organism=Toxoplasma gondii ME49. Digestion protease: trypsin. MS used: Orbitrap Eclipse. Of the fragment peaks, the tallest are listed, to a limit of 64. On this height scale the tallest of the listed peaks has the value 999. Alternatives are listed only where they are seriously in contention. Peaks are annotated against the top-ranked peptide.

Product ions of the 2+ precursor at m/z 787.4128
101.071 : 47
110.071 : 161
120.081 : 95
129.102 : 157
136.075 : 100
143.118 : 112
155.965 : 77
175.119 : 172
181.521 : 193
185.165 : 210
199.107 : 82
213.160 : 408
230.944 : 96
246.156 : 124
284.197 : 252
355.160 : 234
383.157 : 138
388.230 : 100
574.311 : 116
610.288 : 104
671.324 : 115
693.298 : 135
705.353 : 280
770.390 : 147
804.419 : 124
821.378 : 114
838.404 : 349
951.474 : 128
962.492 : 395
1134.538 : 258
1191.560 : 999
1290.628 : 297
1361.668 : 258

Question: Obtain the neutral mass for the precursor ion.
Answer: 1572.811 Da [(m/z − 1.00728) × 2].

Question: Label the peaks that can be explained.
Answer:
175.119 y(1)
185.165 a(2)
213.160 b(2)
284.197 b(3)
388.230 y(3)
574.311 y(4)
705.353 y(5)
804.419 y(6)
962.492 y(8)
1134.538 y(10)
1191.560 y(11)
1290.628 y(12)
1361.668 y(13)

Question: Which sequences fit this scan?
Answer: VIAVGGDGTVMWVNR, probability 0.99

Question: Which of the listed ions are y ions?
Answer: y1, y3, y4, y5, y6, y8, y10, y11, y12 and y13.

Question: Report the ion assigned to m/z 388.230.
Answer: The peak at m/z 388.230 is y(3): the last 3 residues (VNR), charge 1+.